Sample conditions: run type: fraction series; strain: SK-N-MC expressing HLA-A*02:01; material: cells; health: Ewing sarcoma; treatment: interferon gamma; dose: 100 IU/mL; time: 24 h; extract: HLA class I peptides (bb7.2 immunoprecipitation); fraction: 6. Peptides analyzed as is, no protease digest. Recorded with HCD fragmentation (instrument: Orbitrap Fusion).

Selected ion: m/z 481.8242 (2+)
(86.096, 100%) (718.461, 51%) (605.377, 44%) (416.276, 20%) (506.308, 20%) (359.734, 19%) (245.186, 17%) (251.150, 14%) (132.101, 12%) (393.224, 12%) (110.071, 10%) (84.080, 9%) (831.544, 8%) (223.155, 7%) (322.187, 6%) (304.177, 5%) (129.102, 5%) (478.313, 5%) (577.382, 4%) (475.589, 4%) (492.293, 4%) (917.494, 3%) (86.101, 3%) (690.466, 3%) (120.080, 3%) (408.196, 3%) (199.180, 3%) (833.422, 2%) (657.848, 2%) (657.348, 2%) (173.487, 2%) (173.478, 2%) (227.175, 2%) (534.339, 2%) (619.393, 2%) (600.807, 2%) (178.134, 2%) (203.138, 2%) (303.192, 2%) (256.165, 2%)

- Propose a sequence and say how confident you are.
  HLAAIVILL (confidence 0.99)

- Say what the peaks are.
  m/z 86.096: L/I immonium
m/z 718.461: b7
m/z 605.377: b6
m/z 416.276: b8^2+
m/z 506.308: b5
m/z 359.734: b7^2+
m/z 245.186: y2
m/z 251.150: b2
m/z 132.101: y1
m/z 393.224: b4
m/z 110.071: H immonium
m/z 831.544: b8
m/z 223.155: a2
m/z 322.187: b3
m/z 304.177: b3-18
m/z 478.313: a5
m/z 577.382: a6
m/z 690.466: a7
m/z 227.175: y2-18
m/z 303.192: b6^2+
m/z 256.165: int. LAA

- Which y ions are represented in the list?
  y1 and y2.

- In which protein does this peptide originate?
  ER lumen protein-retaining receptor 2 (KDELR2, P33947), residues 12 to 20.

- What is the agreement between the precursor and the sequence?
  theoretical_mz=481.8235; error=+1.5 ppm.

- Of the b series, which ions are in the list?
  b2, b3, b4, b5, b6, b7 and b8.